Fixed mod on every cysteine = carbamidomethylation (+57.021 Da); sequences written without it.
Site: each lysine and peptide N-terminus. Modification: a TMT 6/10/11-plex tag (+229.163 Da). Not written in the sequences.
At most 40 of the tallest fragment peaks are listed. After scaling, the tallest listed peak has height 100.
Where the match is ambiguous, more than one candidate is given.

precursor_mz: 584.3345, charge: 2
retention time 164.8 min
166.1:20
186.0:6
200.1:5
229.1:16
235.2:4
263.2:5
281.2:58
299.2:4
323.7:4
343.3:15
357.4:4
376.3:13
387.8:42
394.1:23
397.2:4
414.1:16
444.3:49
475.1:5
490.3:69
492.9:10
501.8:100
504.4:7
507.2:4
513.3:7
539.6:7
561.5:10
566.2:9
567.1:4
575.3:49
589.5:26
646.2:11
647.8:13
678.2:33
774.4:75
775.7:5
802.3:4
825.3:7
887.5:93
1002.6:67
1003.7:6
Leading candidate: LFVGQLDF
Certainty: firm, 99%
Other candidates: n/a
PTMs: only the fixed ones | Chemical formula: C54[13C]4H87N10[15N]O14 | Share of listed intensity explained: 65% | Bonds covered: 7 of 7 | Cleavage: one end was not made by the enzyme | Order taken from the database: none
Explained peaks:
mz,ion
166.1,y1
281.2,y2
394.1,y3
678.2,y6
825.3,y7
343.3,b1
490.3,b2
589.5,b3
646.2,b4
774.4,b5
887.5,b6
1002.6,b7
263.2,y2-H2O
376.3,y3-H2O
504.4,y4-H2O
561.5,a3
575.3,precursor-H2O^2+
1003.7,b7 iso1

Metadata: The sample was obtained from Paratrimastix pyriformis. Sample details: material: cells; tmt channels: differential centrifugation subcellular fractions (LOPIT). Digested with trypsin. The instrument was Orbitrap Fusion, and the fragmentation method was CID. MS2 resolution: low (0.5 m/z tolerance).